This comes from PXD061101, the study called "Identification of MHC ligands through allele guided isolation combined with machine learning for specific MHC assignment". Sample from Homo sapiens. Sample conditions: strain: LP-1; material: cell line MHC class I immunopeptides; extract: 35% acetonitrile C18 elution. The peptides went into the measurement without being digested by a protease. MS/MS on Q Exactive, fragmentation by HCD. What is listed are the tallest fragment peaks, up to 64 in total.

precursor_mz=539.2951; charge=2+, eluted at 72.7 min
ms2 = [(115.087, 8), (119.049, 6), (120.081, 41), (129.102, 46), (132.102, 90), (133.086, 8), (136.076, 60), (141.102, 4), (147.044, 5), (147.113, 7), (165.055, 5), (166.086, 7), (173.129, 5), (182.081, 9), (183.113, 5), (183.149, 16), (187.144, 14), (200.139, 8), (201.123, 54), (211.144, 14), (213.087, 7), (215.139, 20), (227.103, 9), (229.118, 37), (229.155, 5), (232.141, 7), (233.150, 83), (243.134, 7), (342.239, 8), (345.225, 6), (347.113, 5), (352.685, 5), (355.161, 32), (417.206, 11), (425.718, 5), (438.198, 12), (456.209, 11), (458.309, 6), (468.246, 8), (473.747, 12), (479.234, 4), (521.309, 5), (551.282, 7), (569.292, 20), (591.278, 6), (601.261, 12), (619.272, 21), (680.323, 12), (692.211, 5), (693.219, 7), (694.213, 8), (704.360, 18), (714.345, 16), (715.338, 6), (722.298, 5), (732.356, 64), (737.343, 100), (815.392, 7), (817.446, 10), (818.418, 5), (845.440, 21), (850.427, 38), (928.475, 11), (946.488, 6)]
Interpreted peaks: 132.102 y1, 136.076 Imm-Y, 183.149 a2, 211.144 b2, 215.139 y2-H2O, 227.103 internal PE, 233.150 y2, 355.161 internal PEQ, 456.209 internal PEQT, 468.246 b4, 551.282 b5-H2O, 569.292 b5, 619.272 internal PEQTY, 704.360 a6, 714.345 b6-H2O, 732.356 b6, 817.446 a7, 845.440 b7, 928.475 b8-H2O, 946.488 b8
Possible peptides:
* IPEQTYITL 0.99
Modified residues: none
Elemental formula: C50H80N10O16
Calculated mass: 1076.5754 Da
Precursor error: +0.3 ppm
Explained intensity: 48%
Bonds covered: 6 of 8
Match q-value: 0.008
Taxon: Homo sapiens
Observed mass: 1076.576 Da
Residues whose order the peaks leave open: I1-P2, E3-Q4